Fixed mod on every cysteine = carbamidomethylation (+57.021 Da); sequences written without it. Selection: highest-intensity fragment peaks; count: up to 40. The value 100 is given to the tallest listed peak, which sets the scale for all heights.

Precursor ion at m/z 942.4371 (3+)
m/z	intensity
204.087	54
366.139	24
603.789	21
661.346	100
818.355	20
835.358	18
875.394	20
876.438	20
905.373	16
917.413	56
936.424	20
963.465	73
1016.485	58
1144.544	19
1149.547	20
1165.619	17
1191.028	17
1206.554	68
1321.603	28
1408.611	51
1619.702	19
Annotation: 661.346 = y5; 876.438 = y7 +SQ; 963.465 = y8 +S; 1149.547 = y9 +W; 1206.554 = y10 +G; 603.789 = y10++; 1321.603 = y11 +D; 1408.611 = y12 +S; 1191.028 = y20++; 818.355 = b8; 917.413 = b9 +V; 1016.485 = b10 +V; 1144.544 = b11 +Q; 1619.702 = b15; 936.424 = precursor-H2O+++
Match: TTGGKDEEVVQCLSDGWSSQPTCRK
Probability correct: 0.99
Molecular formula: C115H185N35O44S2
Cleavages seen: 12 of 24
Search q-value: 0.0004
Protein: Coagulation factor XIII B chain (F13B, P05160)
Taxon: Homo sapiens
Order not shown by the fragments: T1-K5, D6-E8, C12-L13, S19-Q20, P21-K25

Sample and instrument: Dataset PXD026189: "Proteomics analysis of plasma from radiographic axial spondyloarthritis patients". Species: Homo sapiens. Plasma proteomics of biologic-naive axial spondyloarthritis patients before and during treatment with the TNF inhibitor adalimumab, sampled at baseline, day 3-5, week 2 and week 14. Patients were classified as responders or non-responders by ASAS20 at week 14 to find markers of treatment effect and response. Sample conditions: material: depleted plasma; time: baseline; treatment: none (pre-treatment); clinical group: axial spondyloarthritis, non-responder. Digestion enzyme: trypsin. Spectra were acquired on Q Exactive HF.